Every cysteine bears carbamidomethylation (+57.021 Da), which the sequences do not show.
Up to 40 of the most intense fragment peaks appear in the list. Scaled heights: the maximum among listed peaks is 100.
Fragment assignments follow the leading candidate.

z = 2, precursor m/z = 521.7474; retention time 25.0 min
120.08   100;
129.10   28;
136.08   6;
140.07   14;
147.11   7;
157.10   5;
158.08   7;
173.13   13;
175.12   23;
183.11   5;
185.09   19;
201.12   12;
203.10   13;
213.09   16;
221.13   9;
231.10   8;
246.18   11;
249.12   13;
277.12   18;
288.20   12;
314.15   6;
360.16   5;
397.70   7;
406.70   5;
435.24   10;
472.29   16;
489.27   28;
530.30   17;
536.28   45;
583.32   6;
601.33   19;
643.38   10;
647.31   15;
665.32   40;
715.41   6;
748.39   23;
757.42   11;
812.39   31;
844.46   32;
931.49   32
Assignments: 175.12 [y1+ +R], 288.20 [y2+ +I], 435.24 [y3+ +M[Oxidation]], 536.28 [y4+ +T], 665.32 [y5+ +E], 812.39 [y6+ +F], 406.70 [y6++], 231.10 [b2+ +ET], 472.29 [y4-CH4SO+], 601.33 [y5-CH4SO+], 647.31 [y5-H2O+], 748.39 [y6-CH4SO+], 397.70 [y6-H2O++], 213.09 [b2-H2O+], 360.16 [b3-H2O+], 203.10 [a2+], 221.13 [int(TF-CO)], 249.12 [int(TF)], 277.12 [int(FE)], 120.08 [imm F]
Suggested sequence: ETFETM[Oxidation]IR
Estimated confidence: confident
Other possibilities: none close
Mods: oxidation on M6; Elemental formula: C44H71N11O16S; Precursor error: +0.1 ppm; Backbone bonds with an ion: 6 of 7; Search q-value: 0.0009; Observed mass: 1041.480 Da

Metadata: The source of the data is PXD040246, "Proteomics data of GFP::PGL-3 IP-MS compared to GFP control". This sample is of Caenorhabditis elegans origin. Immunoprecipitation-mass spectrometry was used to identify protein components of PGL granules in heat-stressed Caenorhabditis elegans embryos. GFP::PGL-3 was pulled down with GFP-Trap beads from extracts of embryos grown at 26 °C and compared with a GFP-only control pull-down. Sample details: material: embryos; treatment: heat stress (26 °C); extract: GFP-Trap immunoprecipitation. For digestion, trypsin was used. Instrument: Orbitrap Exploris 480 (fragmentation by HCD).